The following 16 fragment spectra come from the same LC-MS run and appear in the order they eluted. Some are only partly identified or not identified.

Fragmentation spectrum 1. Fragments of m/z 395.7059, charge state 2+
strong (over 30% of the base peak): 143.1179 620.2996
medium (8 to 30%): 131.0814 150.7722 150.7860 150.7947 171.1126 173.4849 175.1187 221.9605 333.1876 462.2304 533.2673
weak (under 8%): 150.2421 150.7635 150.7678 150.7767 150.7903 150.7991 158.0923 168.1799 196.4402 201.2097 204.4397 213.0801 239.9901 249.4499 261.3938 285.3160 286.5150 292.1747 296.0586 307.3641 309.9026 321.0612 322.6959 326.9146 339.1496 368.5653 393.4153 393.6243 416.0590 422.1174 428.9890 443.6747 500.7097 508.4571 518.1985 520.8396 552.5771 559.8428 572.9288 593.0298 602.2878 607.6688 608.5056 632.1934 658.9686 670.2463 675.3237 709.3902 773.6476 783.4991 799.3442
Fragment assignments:
y1 +R 175.1187
y3 +SA 333.1876
y4 +E 462.2304
y5 +A 533.2673
y6 +S 620.2996
b2 +GI 171.1126
y1-NH3 158.0923
y6-H2O 602.2878
a2 143.1179
Matches:
1. GISAESAR (high, 90%)
Bond coverage: 5 of 7

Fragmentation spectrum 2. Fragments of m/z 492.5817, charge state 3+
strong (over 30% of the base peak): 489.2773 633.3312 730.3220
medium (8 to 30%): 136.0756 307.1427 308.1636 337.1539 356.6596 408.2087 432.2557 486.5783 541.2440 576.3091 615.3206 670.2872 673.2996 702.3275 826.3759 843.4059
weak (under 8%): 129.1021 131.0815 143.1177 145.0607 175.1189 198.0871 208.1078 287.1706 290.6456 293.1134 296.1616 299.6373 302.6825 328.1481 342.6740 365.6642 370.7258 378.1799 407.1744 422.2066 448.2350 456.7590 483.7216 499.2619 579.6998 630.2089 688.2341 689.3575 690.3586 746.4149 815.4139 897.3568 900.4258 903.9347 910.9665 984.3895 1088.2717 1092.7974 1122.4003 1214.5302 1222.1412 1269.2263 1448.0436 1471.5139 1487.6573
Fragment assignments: no ion series assigned
Matches: no peptide assigned

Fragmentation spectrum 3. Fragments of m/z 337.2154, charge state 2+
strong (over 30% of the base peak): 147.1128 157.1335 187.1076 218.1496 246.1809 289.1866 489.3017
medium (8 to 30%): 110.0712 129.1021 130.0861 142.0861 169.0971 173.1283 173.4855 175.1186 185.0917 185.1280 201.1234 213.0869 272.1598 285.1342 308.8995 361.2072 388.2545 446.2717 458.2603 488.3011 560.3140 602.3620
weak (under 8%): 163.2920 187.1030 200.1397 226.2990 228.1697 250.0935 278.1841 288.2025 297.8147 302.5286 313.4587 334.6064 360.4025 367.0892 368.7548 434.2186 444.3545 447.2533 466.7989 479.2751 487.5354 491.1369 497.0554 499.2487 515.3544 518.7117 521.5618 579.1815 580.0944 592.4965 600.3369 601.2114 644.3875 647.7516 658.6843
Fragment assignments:
y1 +K 147.1128
y2 +A 218.1496
y3 +A 289.1866
y4 +V 388.2545
y5 +T 489.3017
b2 +AL 185.1280
y1-H2O 129.1021
y1-NH3 130.0861
y2-H2O 200.1397
y2-NH3 201.1234
y3-NH3 272.1598
a2 157.1335
Matches:
1. ALTVAAK (high, 90%)
Bond coverage: 5 of 6

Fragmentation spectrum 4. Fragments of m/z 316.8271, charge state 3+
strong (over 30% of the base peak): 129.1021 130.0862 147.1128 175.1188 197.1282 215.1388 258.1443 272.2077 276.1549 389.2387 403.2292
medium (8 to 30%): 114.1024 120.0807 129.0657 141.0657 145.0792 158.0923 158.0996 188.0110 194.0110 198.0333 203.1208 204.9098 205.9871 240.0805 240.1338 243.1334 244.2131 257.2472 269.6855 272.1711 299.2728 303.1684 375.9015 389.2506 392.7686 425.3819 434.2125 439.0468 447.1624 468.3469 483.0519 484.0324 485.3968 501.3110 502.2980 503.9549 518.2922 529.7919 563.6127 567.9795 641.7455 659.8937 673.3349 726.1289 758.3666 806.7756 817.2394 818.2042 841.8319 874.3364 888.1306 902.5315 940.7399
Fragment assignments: no ion series assigned
Matches: no confident match

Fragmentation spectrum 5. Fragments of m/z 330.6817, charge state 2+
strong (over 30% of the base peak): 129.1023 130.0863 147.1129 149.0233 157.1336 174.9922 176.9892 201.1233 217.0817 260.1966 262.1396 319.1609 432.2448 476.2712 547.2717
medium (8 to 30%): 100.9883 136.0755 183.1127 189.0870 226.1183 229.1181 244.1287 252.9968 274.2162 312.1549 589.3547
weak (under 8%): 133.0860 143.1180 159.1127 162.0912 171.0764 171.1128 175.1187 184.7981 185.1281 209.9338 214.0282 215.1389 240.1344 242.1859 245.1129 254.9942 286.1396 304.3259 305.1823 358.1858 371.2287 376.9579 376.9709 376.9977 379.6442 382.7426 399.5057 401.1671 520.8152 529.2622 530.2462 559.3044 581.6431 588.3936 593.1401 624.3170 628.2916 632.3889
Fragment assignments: no ion series assigned
Matches: unidentified

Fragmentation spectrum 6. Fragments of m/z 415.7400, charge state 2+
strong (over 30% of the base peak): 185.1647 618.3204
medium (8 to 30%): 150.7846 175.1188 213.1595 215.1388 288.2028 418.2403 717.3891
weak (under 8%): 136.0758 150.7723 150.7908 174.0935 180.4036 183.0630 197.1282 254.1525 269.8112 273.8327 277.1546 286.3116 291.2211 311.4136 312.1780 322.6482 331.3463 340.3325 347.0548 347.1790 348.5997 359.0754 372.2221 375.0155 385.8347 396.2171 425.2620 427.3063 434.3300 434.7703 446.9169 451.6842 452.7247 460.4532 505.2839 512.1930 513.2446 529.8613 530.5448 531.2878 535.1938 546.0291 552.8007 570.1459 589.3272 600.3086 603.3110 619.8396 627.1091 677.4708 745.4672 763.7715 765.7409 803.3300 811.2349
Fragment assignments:
y1 +R 175.1188
y2 +L 288.2028
y4 +NE 531.2878
y5 +S 618.3204
y6 +V 717.3891
b2 +LV 213.1595
y5-H2O 600.3086
a2 185.1647
Matches:
1. LVSNELR (high, 85%)
Bond coverage: 5 of 6

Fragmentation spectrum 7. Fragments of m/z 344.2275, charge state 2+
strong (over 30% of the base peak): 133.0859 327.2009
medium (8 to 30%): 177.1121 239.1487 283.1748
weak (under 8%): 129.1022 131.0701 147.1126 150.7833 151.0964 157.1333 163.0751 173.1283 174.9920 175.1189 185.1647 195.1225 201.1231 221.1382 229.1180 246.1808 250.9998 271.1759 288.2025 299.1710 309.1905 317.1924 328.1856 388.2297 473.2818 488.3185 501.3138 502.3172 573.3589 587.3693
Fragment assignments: no ion series assigned
Matches: no peptide assigned

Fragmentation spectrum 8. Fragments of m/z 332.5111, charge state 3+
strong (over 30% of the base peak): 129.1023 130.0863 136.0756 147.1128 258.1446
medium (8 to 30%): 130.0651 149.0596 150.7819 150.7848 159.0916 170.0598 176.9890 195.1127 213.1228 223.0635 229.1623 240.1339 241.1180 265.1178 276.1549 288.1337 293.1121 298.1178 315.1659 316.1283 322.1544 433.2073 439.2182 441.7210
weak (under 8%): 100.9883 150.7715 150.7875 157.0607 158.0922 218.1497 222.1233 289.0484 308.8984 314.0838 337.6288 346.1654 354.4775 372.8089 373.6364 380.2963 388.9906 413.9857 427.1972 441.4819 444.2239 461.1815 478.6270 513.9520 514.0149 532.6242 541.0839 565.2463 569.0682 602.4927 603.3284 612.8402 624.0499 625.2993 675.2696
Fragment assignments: no ion series assigned
Matches: no peptide assigned

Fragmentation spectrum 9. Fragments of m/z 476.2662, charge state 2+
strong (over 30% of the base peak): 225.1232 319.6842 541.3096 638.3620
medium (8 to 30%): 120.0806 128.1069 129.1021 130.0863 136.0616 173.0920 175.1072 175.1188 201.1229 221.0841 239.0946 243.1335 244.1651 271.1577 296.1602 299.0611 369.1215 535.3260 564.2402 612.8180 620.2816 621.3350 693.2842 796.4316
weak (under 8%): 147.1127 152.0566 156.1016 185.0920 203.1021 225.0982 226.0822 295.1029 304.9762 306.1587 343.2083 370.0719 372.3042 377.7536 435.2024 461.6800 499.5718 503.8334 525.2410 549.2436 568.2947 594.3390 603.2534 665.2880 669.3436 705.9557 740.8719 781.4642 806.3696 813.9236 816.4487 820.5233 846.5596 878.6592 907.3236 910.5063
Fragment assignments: no ion series assigned
Matches: not identified
Part of the spectrum fits: ERYDEIANEMR [z=3] - y1 175.1188, y2 306.1587, y3 435.2024, y4 549.2436, b4 564.2402, y5 620.2816, b5 693.2842, b6 806.3696

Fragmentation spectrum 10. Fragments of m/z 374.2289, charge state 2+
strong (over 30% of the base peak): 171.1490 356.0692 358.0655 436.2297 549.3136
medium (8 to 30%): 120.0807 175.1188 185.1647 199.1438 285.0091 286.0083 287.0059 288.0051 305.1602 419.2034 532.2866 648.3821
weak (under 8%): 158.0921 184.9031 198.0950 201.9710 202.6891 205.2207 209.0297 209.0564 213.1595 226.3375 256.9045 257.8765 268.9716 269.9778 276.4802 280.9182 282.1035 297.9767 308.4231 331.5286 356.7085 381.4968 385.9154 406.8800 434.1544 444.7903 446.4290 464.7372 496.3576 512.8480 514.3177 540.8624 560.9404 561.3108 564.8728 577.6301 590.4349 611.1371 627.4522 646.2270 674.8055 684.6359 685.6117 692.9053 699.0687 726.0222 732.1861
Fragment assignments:
y1 +R 175.1188
y4 +GGF 436.2297
y5 +L 549.3136
y6 +V 648.3821
b2 +VV 199.1438
y1-NH3 158.0921
y2-NH3 305.1602
y4-NH3 419.2034
y5-NH3 532.2866
a2 171.1490
imm. F 120.0807
Matches:
1. VVLGGFR (moderate, 80%)

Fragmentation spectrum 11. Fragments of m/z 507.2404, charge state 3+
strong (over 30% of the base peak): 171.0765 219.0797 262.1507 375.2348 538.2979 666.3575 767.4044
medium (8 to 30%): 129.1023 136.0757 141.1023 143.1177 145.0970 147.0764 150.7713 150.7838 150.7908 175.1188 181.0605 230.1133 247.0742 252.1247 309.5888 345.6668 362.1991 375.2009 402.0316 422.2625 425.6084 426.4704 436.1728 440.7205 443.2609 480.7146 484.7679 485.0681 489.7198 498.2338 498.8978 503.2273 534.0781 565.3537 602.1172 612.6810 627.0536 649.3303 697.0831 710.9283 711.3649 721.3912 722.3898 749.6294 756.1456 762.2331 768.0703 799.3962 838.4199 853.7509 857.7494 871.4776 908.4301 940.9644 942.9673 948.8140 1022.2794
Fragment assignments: no ion series assigned
Matches: unidentified

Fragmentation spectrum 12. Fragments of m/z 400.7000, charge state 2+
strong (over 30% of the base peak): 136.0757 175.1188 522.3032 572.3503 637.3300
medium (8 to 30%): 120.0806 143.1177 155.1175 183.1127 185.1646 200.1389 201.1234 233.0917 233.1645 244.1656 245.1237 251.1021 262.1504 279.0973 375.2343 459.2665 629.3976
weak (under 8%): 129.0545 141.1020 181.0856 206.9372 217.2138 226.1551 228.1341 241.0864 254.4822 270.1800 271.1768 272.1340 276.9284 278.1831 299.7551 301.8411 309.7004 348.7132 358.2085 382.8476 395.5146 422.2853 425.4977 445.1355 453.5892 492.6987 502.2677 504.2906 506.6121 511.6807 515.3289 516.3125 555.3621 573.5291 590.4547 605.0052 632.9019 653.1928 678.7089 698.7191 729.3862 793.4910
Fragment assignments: no ion series assigned
Matches: unidentified

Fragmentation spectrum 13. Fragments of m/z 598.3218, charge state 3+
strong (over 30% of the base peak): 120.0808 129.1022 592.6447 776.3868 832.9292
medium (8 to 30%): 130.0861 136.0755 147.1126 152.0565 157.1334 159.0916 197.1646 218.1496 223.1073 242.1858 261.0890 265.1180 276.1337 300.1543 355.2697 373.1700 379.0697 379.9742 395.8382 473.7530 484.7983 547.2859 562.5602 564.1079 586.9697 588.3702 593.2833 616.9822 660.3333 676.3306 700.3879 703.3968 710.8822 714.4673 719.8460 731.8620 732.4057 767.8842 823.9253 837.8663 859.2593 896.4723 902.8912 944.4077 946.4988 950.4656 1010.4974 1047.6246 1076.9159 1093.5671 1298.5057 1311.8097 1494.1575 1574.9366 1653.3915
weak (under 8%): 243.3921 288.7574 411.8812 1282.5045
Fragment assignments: no ion series assigned
Matches: unknown

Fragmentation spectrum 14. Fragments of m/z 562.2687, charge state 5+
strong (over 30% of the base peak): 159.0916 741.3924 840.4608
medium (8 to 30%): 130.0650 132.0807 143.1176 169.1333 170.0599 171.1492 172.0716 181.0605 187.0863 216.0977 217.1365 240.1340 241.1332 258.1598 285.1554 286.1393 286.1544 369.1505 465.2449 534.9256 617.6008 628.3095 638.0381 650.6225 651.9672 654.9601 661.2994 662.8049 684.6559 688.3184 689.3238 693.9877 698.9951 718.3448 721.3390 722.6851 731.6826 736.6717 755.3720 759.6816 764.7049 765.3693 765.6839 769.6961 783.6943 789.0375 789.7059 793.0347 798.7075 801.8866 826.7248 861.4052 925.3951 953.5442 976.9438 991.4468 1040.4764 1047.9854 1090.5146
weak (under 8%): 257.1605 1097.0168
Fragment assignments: no ion series assigned
Matches: unassigned

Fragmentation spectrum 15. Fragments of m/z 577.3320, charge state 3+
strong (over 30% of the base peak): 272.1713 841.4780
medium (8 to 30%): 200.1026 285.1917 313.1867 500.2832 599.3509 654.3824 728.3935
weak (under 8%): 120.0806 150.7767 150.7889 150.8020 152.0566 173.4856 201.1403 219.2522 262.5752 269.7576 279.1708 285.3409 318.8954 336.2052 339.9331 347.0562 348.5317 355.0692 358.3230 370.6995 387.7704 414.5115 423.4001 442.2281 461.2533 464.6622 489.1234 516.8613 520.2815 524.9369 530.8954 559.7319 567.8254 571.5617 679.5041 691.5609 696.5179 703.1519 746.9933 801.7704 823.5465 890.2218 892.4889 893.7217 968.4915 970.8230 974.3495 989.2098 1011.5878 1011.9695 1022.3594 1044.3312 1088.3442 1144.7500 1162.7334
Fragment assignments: no ion series assigned
Matches: unassigned

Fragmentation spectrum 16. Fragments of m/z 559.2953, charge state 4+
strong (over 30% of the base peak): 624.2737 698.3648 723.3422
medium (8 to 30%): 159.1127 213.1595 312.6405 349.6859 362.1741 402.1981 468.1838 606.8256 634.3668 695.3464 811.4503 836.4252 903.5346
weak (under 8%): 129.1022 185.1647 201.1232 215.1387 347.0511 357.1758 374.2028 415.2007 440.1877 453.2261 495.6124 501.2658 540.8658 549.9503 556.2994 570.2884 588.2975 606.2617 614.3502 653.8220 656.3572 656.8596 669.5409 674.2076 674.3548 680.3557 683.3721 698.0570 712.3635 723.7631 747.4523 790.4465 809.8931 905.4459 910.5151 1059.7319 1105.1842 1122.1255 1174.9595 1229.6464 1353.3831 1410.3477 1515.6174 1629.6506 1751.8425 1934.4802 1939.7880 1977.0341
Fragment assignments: no ion series assigned
Matches: not identified

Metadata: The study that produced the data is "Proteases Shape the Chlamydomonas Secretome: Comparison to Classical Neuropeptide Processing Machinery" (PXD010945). Source organism: Chlamydomonas reinhardtii. Recorded for this sample: material: soluble secretome of mating gametes; extract: SDS-PAGE gel slice, tryptic digest. The enzyme used for digestion was trypsin. The mass spectrometer used for acquisition was Orbitrap Fusion.